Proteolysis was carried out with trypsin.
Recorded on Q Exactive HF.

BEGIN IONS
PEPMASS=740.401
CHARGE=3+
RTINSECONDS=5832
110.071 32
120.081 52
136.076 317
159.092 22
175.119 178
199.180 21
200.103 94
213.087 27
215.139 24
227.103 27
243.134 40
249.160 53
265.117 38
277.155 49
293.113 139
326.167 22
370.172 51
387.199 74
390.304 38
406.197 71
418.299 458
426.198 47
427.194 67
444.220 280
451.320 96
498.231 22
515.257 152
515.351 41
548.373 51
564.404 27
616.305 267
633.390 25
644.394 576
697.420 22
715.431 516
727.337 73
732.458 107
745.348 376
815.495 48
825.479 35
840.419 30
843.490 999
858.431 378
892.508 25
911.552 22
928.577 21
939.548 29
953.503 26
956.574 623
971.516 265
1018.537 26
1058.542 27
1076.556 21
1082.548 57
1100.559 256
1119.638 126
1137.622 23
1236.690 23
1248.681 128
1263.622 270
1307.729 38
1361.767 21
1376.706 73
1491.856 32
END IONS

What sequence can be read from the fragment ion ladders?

With a charge of 3+, the precursor at m/z 740.401 amounts to 2218.181 Da as a neutral molecule.

Here is the y series, read from the C-terminus and starting from water plus a proton (19.018):
y1 175.119: +156.101 = R
y3 387.199: +212.080 = possibly D + P (order not shown)
y4 444.220: +57.021 = G
y5 515.257: +71.037 = A
y6 616.305: +101.048 = T
y7 745.348: +129.043 = E
y8 858.431: +113.083 = L/I
y9 971.516: +113.085 = L/I
y10 1100.559: +129.043 = E
y11 1263.622: +163.063 = Y
y12 1376.706: +113.084 = L/I
Subtracting the last y ion from MH+: 842.48 = a gap (residues unknown)

b series, N-terminal end first, starting from the mass of a proton (1.007):
b1 418.299: +417.292 = L/I with the terminal +304.21
b2 515.351: +97.052 = P
b3 644.394: +129.043 = E
b4 715.431: +71.037 = A
b5 843.490: +128.059 = Q
b6 956.574: +113.084 = L/I
b7 1119.638: +163.064 = Y
b8 1248.681: +129.043 = E
b9 1361.767: +113.086 = L/I

So far the sequence reads [TMTpro]-LPEAQLYELLETAG{212.080}R, with masses in place of the unread parts. L = Leu or Ile.

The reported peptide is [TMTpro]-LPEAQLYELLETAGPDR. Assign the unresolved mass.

212.080: PD, 212.080 by calculation
The whole peptide comes to 2218.181 Da, against 2218.181 measured.

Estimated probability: 0.99
Labelled peaks: 843.490 -> b5 | 956.574 -> b6 | 644.394 -> b3 | 715.431 -> b4 | 418.299 -> b1 | 858.431 -> y8 | 745.348 -> y7 | 136.076 -> immonium Y | 444.220 -> y4 | 1263.622 -> y11 | 616.305 -> y6 | 971.516 -> y9 | 1100.559 -> y10 | 175.119 -> y1 | 515.257 -> y5 | 293.113 -> int YE | 1248.681 -> b8 | 1119.638 -> b7 | 200.103 -> int AQ | 387.199 -> y3 | 1376.706 -> y12 | 727.337 -> y7-H2O | 406.197 -> int LYE | 427.194 -> y4-NH3 | 1082.548 -> y10-H2O | 249.160 -> int LY-CO | 370.172 -> y3-NH3 | 277.155 -> int LY | 815.495 -> a5 | 426.198 -> int PEAQ | 515.351 -> b2 | 243.134 -> int EL | 265.117 -> int YE-CO | 390.304 -> a1 | 825.479 -> b5-H2O | 840.419 -> y8-H2O | 939.548 -> b6-NH3 | 213.087 -> int PD | 227.103 -> int PE | 953.503 -> y9-H2O | 215.139 -> int EL-CO | 498.231 -> y5-NH3 | 697.420 -> b4-H2O | 928.577 -> a6 | 1361.767 -> b9